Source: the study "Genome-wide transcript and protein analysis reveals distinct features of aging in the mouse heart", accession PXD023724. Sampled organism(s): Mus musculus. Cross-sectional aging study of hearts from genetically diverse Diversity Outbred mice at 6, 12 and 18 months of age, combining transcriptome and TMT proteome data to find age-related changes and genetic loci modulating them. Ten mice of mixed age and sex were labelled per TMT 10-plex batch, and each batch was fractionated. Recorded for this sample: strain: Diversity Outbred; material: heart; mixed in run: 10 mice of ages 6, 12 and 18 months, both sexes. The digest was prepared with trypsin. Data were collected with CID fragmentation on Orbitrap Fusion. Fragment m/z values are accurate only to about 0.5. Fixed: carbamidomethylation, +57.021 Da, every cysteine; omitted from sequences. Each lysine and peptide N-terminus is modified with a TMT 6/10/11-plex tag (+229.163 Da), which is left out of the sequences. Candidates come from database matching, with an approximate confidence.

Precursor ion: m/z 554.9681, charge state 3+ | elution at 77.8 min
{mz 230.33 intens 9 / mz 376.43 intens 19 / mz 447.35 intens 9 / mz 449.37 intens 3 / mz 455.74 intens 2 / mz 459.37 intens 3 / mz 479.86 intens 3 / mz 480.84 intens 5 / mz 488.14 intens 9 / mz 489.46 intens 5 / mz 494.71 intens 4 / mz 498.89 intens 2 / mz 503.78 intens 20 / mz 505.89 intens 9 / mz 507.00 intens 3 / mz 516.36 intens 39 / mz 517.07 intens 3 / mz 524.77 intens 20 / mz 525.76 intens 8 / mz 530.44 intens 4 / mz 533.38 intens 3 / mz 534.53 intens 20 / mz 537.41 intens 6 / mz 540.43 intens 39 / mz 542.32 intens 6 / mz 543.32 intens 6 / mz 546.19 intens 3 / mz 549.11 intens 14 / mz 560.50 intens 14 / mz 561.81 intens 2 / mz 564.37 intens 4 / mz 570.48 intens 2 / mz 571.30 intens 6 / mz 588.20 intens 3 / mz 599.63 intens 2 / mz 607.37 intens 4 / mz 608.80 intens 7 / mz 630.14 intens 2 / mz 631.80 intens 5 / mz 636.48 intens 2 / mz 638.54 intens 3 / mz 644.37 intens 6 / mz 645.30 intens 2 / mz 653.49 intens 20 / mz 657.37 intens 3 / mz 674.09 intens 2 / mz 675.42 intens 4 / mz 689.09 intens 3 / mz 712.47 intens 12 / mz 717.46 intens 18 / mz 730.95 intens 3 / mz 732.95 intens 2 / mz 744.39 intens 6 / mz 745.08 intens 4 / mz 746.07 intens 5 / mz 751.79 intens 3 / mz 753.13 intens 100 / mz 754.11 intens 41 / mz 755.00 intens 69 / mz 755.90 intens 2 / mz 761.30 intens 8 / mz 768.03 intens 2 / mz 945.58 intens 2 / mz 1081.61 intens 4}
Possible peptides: unknown